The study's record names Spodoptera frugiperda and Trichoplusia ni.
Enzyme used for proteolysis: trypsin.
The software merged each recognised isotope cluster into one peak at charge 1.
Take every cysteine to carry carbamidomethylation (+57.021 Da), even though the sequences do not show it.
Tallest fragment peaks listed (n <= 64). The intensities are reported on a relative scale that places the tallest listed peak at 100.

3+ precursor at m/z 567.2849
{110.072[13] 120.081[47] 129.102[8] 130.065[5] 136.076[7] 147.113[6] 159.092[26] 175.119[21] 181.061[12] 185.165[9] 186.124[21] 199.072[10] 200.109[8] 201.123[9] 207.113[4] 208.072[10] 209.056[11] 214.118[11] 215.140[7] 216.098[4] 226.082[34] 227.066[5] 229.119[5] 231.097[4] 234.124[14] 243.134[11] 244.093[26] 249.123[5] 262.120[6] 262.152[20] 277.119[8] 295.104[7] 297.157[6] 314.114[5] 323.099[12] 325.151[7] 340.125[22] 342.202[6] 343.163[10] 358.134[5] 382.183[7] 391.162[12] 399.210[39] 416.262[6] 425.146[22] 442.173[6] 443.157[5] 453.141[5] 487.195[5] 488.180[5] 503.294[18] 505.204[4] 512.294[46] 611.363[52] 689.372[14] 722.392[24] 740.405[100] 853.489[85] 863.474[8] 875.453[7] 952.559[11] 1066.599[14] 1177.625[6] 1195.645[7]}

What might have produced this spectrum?
1. ENNFENVIEVIHSR (firm, 99%)

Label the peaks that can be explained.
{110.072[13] [H immonium] 120.081[47] [F immonium] 129.102[8] [?] 130.065[5] [?] 136.076[7] [?] 147.113[6] [?] 159.092[26] [?] 175.119[21] [y1] 181.061[12] [?] 185.165[9] [?] 186.124[21] [NV-CO internal] 199.072[10] [?] 200.109[8] [y3^2] 201.123[9] [EV-CO internal] 207.113[4] [?] 208.072[10] [?] 209.056[11] [?] 214.118[11] [NV internal] 215.140[7] [IE-CO internal] 216.098[4] [a2] 226.082[34] [b2-H2O] 227.066[5] [b2-NH3] 229.119[5] [EV internal] 231.097[4] [?] 234.124[14] [NF-CO internal] 243.134[11] [IE internal] 244.093[26] [b2] 249.123[5] [FE-CO internal] 262.120[6] [NF internal] 262.152[20] [y2] 277.119[8] [FE internal] 295.104[7] [?] 297.157[6] [?] 314.114[5] [?] 323.099[12] [?] 325.151[7] [ENV-H2O internal] 340.125[22] [b3-H2O] 342.202[6] [VIE internal] 343.163[10] [ENV internal] 358.134[5] [b3] 382.183[7] [y3-NH3] 391.162[12] [NFE internal] 399.210[39] [y3] 416.262[6] [?] 425.146[22] [?] 442.173[6] [?] 443.157[5] [?] 453.141[5] [?] 487.195[5] [b4-H2O] 488.180[5] [b4-NH3] 503.294[18] [?] 505.204[4] [b4] 512.294[46] [y4] 611.363[52] [y5] 689.372[14] [?] 722.392[24] [y6-H2O] 740.405[100] [y6] 853.489[85] [y7] 863.474[8] [?] 875.453[7] [?] 952.559[11] [y8] 1066.599[14] [y9] 1177.625[6] [y10-H2O] 1195.645[7] [y10]}

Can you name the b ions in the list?
b2, b3 and b4.

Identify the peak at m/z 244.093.
m/z 244.093 is labelled b2, which refers to the first 2 residues (EN), charge 1+.

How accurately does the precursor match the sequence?
The m/z should be 567.2848 in theory, so the error is +0.2 ppm.

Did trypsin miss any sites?
Zero missed sites.